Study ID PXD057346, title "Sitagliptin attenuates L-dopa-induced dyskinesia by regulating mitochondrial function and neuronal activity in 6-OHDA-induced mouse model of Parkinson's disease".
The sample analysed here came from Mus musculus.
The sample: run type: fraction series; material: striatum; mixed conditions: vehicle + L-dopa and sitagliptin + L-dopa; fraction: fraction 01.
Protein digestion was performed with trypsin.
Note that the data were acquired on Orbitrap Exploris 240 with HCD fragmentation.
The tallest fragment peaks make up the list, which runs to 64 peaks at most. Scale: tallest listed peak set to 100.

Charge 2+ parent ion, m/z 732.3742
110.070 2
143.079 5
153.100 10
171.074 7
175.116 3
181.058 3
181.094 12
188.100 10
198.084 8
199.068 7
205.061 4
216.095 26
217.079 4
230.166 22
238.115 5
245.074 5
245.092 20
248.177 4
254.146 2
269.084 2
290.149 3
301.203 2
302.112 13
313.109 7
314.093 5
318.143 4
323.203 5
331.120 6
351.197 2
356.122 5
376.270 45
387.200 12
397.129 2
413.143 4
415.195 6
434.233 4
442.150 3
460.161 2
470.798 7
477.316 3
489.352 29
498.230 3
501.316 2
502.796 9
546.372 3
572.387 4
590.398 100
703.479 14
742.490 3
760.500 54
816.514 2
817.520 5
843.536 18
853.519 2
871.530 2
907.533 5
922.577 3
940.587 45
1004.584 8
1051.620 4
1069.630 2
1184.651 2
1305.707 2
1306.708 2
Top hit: NTDEPM(ox)GITLK(tmt), probability 0.99
PTMs: oxidation on M6 and a TMT 6/10/11-plex tag on K11 | Formula: C59[13C]4H107N14[15N]O22S | Monoisotopic mass: 1462.7540 Da | Precursor mass error: -13.8 ppm | Share of listed intensity explained: 80% | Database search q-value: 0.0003 | From protein: Peripheral plasma membrane protein CASK (Cask, O70589) | Location: 496-506 | Organism: Mus musculus | Measured neutral mass: 1462.734 Da | Residues whose order the peaks leave open: N1-T2
Fragment matches: 188.100 = a(2), 198.084 = b(2)-H2O, 199.068 = b(2)-NH3, 205.061 = int M(ox)G, 216.095 = b(2), 217.079 = int TD, 230.166 = tag ion, 245.074 = int DE, 245.092 = int PM(ox), 302.112 = int PM(ox)G, 313.109 = b(3)-H2O, 314.093 = b(3)-NH3, 318.143 = int M(ox)GI, 331.120 = b(3), 376.270 = y(1), 415.195 = int PM(ox)GI, 442.150 = b(4)-H2O, 460.161 = b(4), 470.798 = y(7)-CH4SO++, 489.352 = y(2), 502.796 = y(7)++, 572.387 = y(3)-H2O, 590.398 = y(3), 703.479 = y(4), 742.490 = y(5)-H2O, 760.500 = y(5), 843.536 = y(6)-CH4SO, 907.533 = y(6), 940.587 = y(7)-CH4SO, 1004.584 = y(7), 1069.630 = y(8)-CH4SO, 1184.651 = y(9)-CH4SO